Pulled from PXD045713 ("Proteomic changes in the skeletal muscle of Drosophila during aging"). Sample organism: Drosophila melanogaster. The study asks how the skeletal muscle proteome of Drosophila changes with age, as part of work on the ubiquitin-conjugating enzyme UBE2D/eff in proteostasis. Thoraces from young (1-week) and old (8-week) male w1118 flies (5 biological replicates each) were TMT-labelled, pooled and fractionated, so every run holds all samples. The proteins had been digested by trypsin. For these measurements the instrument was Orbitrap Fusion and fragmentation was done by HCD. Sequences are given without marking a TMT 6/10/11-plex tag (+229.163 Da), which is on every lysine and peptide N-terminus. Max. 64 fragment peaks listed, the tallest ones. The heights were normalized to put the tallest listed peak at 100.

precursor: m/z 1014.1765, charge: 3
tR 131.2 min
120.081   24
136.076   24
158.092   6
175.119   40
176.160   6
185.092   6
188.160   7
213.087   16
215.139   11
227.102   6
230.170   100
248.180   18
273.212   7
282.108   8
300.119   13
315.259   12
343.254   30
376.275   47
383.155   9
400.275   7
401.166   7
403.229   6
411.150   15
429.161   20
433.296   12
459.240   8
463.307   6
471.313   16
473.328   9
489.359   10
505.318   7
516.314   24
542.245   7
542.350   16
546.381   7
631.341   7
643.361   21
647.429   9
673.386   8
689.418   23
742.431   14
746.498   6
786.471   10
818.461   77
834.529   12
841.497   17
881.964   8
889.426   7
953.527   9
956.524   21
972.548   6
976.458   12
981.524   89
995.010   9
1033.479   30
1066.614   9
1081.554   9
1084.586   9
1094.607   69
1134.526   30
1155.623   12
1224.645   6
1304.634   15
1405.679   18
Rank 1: IQAFEYIPDSEITGLTGSEEDLLDR [99%]
PTMs: only the fixed ones | Calculated monoisotopic mass: 3039.5127 Da | Protein match: Titin (sls, Q9I7U4) | Species: Drosophila melanogaster | Order not fixed by the main ion series: P8-I12, G14-L15, L23-D24
Interpreted peaks:
175.119 y1
403.229 y3
516.314 y4
631.341 y5
889.426 y7
976.458 y8
1033.479 y9
1134.526 y10
1304.634 y12
1405.679 y13
343.254 b1
471.313 b2
542.350 b3
689.418 b4
818.461 b5
981.524 b6
1094.607 b7
158.092 y1-NH3
315.259 a1
953.527 a6
1066.614 a7
185.092 PD-CO internal
213.087 PD internal
215.139 IT internal
282.108 PDS-H2O internal
300.119 PDS internal
429.161 PDSE internal
542.245 PDSEI internal
120.081 imm(F)
136.076 imm(Y)
230.170 intact tag